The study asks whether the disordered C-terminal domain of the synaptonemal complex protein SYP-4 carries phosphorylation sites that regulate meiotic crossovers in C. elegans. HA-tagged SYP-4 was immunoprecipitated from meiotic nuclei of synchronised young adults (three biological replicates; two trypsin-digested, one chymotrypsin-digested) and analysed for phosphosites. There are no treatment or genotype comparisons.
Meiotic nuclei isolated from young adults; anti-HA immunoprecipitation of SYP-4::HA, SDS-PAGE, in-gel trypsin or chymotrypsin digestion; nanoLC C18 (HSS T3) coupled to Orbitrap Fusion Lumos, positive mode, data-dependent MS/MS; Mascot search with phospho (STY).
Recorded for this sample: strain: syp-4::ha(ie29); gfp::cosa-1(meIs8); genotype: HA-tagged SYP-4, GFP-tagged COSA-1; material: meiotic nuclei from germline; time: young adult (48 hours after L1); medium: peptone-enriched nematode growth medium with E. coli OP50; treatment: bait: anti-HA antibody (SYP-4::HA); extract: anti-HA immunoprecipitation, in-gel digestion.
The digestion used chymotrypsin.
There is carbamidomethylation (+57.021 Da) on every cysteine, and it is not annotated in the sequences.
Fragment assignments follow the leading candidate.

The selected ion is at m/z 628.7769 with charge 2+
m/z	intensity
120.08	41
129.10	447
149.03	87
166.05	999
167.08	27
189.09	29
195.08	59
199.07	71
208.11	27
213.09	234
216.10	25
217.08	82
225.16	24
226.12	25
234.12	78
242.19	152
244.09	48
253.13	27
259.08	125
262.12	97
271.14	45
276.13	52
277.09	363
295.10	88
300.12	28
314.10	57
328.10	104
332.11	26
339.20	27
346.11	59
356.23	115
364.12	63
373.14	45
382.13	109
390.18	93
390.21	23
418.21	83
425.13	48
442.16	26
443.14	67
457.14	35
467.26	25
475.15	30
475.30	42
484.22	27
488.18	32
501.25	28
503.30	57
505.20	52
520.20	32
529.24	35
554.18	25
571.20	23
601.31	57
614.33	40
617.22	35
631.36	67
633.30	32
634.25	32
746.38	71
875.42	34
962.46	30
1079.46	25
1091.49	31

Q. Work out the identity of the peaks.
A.
Imm-F 120.08
y1 166.05
int. ES-CO 189.09
int. ES-H2O 199.07
int. QD-CO 216.10
int. ES 217.08
b2-NH3 225.16
int. NF-CO 234.12
b2 242.19
int. QD 244.09
int. NF 262.12
int. FQ 276.13
y2-H2O 277.09
y2 295.10
int. DES-H2O 314.10
int. DES 332.11
b3-NH3 339.20
b3 356.23
y3-H2O 364.12
int. QDE 373.14
y3 382.13
int. NFQ 390.18
int. KNF 390.21
a4 475.30
b4 503.30
int. NFQD 505.20
int. FQDE 520.20
b5-NH3 614.33
b5 631.36
b6 746.38
b7 875.42
b8 962.46
y9-CH4SO 1079.46
b9 1091.49

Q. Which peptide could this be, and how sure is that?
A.
1. LKNFQDESEM(+15.99) (prob. 0.99)

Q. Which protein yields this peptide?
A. Innexin-12 (inx-12, O01634), residues 399 to 408.

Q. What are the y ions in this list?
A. y1, y2 and y3.